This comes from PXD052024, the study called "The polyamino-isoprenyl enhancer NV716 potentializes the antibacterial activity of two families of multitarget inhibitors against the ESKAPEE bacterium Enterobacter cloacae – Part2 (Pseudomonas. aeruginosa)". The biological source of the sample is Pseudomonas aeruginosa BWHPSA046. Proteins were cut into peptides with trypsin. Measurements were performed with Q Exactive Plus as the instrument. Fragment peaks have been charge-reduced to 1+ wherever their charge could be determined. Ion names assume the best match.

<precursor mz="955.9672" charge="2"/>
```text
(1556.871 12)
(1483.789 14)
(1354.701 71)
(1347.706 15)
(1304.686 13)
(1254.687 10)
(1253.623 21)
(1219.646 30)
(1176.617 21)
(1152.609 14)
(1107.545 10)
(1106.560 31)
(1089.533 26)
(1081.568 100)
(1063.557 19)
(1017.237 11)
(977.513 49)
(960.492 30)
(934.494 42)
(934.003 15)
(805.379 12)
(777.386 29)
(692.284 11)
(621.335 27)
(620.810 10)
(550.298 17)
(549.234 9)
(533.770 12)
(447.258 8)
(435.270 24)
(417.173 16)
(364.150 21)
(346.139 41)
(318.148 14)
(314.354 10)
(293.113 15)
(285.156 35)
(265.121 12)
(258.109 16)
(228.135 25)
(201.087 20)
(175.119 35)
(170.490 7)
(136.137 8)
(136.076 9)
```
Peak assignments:
y8	977.513
b3-H2O	346.139
y1	175.119
y9	1106.560
y8-NH3	960.492
y10	1219.646
y5	621.335
y9-NH3	1089.533
y3	435.270
b3	364.150
AE internal	201.087
y4	550.298
b4-H2O	417.173
EQ internal	258.109
y11	1347.706
b2	293.113
a2	265.121
b7	805.379
b6	692.284
imm(Y)	136.076
Peptide: EYAAEQIEGQK[Carbamyl]ADFIR
Est. probability: 0.85
Next best: another sequence or form (prob. 0.15)
Modified residues: carbamylation on K11
Elemental formula: C83H127N23O29
Theoretical neutral mass: 1909.9170 Da
Precursor error: +1.5 ppm
Explained intensity: 46%
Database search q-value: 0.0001
Species: Pseudomonas aeruginosa
Measured neutral mass: 1909.920 Da